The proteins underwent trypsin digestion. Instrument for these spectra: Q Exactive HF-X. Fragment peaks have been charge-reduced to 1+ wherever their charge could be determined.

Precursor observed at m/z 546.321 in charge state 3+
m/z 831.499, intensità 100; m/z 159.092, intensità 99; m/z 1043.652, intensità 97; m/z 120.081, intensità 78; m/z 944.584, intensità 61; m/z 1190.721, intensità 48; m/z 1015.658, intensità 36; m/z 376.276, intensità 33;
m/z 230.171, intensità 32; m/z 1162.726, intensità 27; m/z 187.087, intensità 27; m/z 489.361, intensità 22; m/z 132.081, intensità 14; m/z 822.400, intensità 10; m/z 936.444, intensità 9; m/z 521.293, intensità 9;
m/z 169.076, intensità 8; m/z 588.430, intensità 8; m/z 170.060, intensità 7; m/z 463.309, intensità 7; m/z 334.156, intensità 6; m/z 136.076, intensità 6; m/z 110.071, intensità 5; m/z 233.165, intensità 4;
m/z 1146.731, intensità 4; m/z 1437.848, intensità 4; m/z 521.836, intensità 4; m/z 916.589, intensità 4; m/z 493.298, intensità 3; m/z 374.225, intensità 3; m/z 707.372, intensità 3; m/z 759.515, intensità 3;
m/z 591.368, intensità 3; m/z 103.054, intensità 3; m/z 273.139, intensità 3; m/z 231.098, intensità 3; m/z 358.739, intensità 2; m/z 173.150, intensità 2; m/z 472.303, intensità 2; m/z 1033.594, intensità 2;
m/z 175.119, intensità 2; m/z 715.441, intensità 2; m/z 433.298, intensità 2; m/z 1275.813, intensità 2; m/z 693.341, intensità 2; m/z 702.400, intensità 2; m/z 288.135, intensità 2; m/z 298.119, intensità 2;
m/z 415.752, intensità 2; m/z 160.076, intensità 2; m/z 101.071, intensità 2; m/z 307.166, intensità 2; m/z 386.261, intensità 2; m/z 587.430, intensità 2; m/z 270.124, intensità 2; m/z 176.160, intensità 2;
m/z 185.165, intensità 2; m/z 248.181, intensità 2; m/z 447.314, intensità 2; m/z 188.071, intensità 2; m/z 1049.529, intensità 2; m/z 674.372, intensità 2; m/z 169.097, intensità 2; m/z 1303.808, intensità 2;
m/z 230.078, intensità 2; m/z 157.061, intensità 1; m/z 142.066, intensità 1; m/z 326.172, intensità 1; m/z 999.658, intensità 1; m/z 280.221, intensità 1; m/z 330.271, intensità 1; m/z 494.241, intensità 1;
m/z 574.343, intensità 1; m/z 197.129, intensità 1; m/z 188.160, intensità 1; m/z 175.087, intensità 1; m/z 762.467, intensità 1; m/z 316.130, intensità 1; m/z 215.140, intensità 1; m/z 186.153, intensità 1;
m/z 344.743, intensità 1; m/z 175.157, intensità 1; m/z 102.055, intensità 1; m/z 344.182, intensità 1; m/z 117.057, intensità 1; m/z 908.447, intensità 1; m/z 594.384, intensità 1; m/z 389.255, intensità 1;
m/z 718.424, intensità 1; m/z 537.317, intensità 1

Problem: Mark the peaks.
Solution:
y1+	376.276
y2+	489.361
y3+	588.430
b2+	374.225
b3+	521.293
b4+	707.372
b5+	822.400
b6+	936.444
b7+	1049.529
a3+	493.298
a6+	908.447
imm. F	120.081
imm. W	159.092
whole tag	230.171

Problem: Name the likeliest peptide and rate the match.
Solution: [TMT6plex]-SGFWDNLVLK[TMT6plex], 0.99

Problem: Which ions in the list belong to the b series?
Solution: b2, b3, b4, b5, b6 and b7.

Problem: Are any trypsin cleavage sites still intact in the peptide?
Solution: No missed sites.

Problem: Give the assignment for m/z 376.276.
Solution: The ion y1+ gives the peak at m/z 376.276; it corresponds to the last residue (K), charge 1+.

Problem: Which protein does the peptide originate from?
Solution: Testis development-related protein (TDRP, Q86YL5), residues 86 to 95.